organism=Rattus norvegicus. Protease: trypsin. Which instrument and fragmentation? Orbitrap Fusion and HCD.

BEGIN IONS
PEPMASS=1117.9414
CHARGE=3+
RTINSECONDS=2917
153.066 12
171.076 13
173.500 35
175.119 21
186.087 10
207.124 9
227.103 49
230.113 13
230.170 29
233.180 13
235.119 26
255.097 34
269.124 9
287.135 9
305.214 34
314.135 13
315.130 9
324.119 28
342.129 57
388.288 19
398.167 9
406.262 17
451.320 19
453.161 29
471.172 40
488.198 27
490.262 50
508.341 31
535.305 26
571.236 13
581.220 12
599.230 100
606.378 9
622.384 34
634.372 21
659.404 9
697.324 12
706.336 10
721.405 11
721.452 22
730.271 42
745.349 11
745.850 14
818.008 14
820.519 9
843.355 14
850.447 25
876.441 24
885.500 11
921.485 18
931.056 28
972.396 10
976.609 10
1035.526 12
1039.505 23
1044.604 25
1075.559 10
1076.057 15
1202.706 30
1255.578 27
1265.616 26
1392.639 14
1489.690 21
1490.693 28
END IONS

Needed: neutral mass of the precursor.
3350.802 Da, found by subtracting 1.00728 from the m/z and multiplying the difference by 3.

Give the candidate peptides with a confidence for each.
(+304.21)-TEVSEANTEPEPEK(+304.21)PEGVVVNGK(+304.21) - firm, 99%

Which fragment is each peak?
* 269.124 = internal ANT-H2O
* 287.135 = internal ANT
* 305.214 = intact tag
* 315.130 = internal EAN
* 406.262 = b1
* 451.320 = y1
* 508.341 = y2
* 535.305 = b2
* 606.378 = a3
* 622.384 = y3
* 634.372 = b3
* 659.404 = internal PEK(+304.21)
* 721.405 = b4
* 721.452 = y4
* 818.008 = y10++
* 820.519 = y5
* 850.447 = b5
* 885.500 = internal PEPEK(+304.21)
* 921.485 = b6
* 931.056 = y12++
* 976.609 = y7
* 1035.526 = b7
* 1075.559 = b14++
* 1076.057 = b14++ isotope
* 1202.706 = y9
* 1265.616 = b9